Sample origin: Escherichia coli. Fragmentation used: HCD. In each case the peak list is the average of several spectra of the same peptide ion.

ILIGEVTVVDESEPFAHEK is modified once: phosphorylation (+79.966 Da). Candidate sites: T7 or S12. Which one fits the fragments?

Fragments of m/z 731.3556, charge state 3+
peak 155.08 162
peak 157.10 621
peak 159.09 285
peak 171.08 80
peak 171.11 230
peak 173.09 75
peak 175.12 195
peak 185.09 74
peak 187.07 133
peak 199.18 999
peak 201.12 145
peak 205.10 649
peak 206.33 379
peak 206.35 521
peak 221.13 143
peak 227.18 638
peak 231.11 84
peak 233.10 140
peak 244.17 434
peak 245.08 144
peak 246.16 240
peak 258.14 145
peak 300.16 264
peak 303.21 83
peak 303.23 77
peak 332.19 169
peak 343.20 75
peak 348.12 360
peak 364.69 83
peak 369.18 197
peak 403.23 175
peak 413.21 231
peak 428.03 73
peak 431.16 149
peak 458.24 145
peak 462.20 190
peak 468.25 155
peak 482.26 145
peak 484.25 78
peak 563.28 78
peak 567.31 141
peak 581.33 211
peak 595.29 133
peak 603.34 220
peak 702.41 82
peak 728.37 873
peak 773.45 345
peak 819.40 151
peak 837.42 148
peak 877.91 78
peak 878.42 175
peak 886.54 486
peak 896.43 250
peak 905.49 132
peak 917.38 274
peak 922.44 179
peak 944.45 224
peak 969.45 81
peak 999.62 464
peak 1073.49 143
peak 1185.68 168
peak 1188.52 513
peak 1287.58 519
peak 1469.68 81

The modified site is T7, giving ILIGEVT[Phospho]VVDESEPFAHEK. The fragment evidence, y8 at 944.45, y10 at 1188.52 and y11 at 1287.58, agrees with T7 but not with S12.

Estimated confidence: 0.99
What each peak is:
199.18,a2
227.18,b2
258.14,y2-18
300.16,int IGE
364.69,y6^2+
413.21,y3
484.25,y4
728.37,y6
877.91,y16-98^2+
944.45,y8
1073.49,y9
1188.52,y10
1287.58,y11
1469.68,y13-98